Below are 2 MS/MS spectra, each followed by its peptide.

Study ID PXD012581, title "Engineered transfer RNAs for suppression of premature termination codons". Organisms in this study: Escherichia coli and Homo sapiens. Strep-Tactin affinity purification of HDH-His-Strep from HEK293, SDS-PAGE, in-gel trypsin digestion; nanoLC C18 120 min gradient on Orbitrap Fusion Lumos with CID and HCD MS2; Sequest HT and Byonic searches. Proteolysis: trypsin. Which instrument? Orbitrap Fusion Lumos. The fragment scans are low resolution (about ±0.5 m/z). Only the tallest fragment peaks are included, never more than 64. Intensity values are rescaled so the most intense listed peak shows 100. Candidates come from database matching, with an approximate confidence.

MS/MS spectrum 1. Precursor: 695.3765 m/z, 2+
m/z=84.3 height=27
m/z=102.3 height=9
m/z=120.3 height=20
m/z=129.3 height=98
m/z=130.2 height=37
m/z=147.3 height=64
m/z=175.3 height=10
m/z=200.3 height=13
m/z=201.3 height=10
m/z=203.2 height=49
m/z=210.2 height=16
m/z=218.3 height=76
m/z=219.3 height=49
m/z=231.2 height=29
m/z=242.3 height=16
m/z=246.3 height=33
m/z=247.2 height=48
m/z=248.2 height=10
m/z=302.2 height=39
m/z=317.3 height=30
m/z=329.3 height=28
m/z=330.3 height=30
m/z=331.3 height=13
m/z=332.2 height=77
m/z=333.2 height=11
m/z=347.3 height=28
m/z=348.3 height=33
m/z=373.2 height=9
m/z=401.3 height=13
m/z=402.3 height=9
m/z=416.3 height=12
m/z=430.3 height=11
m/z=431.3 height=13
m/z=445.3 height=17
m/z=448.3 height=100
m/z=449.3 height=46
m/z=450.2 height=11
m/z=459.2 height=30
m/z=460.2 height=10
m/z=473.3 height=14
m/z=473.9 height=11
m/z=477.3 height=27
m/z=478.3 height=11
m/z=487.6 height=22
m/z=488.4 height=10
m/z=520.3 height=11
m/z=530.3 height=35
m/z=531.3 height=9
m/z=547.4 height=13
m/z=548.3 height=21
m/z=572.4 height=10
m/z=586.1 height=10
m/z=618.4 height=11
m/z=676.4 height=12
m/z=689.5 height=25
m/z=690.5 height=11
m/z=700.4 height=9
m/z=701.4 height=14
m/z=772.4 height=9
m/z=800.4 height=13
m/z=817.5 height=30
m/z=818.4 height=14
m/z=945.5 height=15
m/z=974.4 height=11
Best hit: SDELKQAMAVAVK
Estimated confidence: firm
Explained intensity: 38%
Cleavages seen: 11 of 12
Termini: one end was not made by the enzyme
Order not shown by the fragments: S1-D2
Peak identities: y1 (147.3), y2 (246.3), y3 (317.3), y4 (416.3), y5 (487.6), y6 (618.4), y7 (689.5), y8 (817.5), y9 (945.5), y10^2 (530.3), b2 (203.2), b3 (332.2), b4 (445.3), b6 (701.4), b7 (772.4), b9 (974.4), y1-H2O (129.3), a2 (175.3), y7 M+1 (690.5), y8 M+1 (818.4)

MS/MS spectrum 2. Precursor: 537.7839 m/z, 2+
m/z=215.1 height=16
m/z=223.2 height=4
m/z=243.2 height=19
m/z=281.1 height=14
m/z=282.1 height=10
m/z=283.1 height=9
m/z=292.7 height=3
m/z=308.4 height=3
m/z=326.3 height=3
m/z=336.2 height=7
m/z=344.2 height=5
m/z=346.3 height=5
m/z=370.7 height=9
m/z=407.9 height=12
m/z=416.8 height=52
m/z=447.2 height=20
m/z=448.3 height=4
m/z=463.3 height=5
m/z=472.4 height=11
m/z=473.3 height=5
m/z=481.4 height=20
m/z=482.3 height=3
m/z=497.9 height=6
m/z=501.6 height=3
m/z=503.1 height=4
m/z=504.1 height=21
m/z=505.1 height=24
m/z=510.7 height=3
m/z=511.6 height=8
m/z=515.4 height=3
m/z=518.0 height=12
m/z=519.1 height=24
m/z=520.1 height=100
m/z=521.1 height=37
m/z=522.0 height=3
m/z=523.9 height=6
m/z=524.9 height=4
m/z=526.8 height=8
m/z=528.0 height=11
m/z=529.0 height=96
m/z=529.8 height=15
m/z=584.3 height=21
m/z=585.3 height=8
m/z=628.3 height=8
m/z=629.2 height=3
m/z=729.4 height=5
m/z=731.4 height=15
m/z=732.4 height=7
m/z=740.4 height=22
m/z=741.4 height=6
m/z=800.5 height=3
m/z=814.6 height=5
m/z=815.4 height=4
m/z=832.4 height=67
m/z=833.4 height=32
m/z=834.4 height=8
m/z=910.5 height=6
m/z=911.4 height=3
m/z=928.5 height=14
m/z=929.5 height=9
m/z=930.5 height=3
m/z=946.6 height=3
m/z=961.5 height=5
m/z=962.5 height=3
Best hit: IETFHTAQK
Estimated confidence: firm
Explained intensity: 53%
Cleavages seen: 8 of 8
Termini: one end was not made by the enzyme
Order not shown by the fragments: none
Peak identities: y3 (346.3), y4 (447.2), y5 (584.3), y5^2 (292.7), y6 (731.4), y7 (832.4), y7^2 (416.8), y8 (961.5), y8^2 (481.4), b2 (243.2), b3 (344.2), b5 (628.3), b6 (729.4), b7 (800.5), b8 (928.5), y7-H2O^2 (407.9), b3-H2O (326.3), b8-H2O (910.5), a2 (215.1), a4 (463.3), p-H2O^2 (529.0), y4 M+1 (448.3), y5 M+1 (585.3), b5 M+1 (629.2), y6 M+1 (732.4), y7 M+1 (833.4), b8 M+1 (929.5), y8 M+1 (962.5)